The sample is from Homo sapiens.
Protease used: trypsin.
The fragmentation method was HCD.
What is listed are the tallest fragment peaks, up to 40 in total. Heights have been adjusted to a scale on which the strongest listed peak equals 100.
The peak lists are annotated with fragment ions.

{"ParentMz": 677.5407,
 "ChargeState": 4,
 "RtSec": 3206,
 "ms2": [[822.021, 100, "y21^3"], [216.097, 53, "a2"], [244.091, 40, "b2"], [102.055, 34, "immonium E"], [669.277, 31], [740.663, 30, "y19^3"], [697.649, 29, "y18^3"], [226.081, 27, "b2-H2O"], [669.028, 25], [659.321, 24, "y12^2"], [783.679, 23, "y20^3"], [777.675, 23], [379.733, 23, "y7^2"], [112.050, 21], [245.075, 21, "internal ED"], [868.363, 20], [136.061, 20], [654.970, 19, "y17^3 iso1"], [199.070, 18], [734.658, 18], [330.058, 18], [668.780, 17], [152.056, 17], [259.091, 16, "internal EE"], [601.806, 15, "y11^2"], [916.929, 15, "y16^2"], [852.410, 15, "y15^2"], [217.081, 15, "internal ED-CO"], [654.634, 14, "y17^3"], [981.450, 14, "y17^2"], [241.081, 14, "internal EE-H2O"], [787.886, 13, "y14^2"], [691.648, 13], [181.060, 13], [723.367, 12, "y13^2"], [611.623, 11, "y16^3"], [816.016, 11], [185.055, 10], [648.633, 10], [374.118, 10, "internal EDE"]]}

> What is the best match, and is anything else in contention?
1. NEDEEEEEEEKDEAEDLLGRGSR (0.99)